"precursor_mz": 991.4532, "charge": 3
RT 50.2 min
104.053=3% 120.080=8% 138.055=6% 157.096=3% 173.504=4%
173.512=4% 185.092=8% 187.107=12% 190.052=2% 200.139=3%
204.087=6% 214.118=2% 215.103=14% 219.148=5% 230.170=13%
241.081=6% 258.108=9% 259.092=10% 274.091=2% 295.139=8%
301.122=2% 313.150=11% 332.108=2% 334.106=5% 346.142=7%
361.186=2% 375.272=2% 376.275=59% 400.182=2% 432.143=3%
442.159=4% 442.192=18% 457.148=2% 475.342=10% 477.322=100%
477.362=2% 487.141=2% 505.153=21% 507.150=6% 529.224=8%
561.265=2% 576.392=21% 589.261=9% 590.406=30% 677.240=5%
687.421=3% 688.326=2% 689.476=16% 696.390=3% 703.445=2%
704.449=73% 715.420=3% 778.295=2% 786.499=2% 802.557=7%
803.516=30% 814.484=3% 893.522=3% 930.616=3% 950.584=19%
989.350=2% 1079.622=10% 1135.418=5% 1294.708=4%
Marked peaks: {"376.275": "y1", "477.322": "y2", "590.406": "y3", "704.449": "y4", "803.516": "y5", "950.584": "y6", "1079.622": "y7", "1294.708": "y9", "696.390": "y10^2", "215.103": "b2", "346.142": "b3", "677.240": "b6", "778.295": "b7", "1135.418": "b10", "687.421": "y4-NH3", "989.350": "b9-NH3", "187.107": "a2", "157.096": "internal SP-CO", "185.092": "internal SP", "214.118": "internal VN", "241.081": "internal EE-H2O", "258.108": "internal QE", "259.092": "internal EE", "295.139": "internal PSQ-H2O", "313.150": "internal PSQ", "332.108": "internal SDE", "334.106": "internal MSD", "361.186": "internal FVN", "400.182": "internal SPSQ", "442.192": "internal PSQE", "589.261": "internal PSQEF", "688.326": "internal PSQEFV", "104.053": "imm. M", "120.080": "imm. F", "230.170": "cleaved tag"}
Leading candidate: DVMSDETNNEETESPSQEFVNITK[TMT6plex] (prob. 0.99)
Chemical formula: C120[13C]4H195N30[15N]O51S
Theoretical neutral mass: 2971.3443 Da
Matched intensity: 76%
Cleavages seen: 14 of 23
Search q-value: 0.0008
Protein: Microtubule-associated protein 1B (MAP1B, P46821)
Protein's organism: Homo sapiens

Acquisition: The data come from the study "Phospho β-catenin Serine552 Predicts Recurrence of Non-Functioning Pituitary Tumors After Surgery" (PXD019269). The sample material stems from Homo sapiens. Recorded for this sample: material: pituitary tumour tissue; clinical group: non-functioning pituitary tumour; extract: TiO2 phosphopeptide enrichment; tmt channels: non-invasive/non-recurrent (126), invasive (127, 129), recurrent (130); fraction: bRPLC fraction 5. Digest: trypsin. Measured on LTQ Orbitrap (HCD).